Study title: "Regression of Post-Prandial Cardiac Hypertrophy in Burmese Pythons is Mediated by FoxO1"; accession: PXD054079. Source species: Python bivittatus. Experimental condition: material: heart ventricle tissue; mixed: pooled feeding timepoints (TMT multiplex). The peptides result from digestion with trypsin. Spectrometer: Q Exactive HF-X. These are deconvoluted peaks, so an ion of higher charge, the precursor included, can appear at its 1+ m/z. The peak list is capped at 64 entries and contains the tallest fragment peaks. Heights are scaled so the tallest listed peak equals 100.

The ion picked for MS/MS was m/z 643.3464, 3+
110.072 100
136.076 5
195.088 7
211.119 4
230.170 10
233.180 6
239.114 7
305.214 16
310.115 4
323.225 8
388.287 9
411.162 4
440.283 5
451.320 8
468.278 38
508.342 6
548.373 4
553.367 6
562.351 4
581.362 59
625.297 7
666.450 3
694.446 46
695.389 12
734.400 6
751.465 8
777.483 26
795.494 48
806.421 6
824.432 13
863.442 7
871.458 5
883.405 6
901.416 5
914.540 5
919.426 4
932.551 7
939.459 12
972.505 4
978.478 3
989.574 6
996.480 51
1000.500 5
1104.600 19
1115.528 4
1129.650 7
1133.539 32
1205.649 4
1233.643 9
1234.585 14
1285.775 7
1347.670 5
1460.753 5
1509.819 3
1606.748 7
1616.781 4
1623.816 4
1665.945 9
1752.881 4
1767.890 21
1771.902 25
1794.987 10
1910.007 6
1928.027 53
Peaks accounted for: y10 at 1234.59; y11 +L at 1347.67; y12 +L at 1460.75; b1 +[TMTpro]-Y at 468.28; b2 +L at 581.36; b3 +L at 694.45; a1 at 440.28; a2 at 553.37; a3 at 666.45; parent at 1928.03; immonium Y at 136.08; whole tag at 305.21
Hits:
#1 [TMTpro]-YLLDGMRTEEIQR: tentative
Precursor neutral mass: 1927.017 Da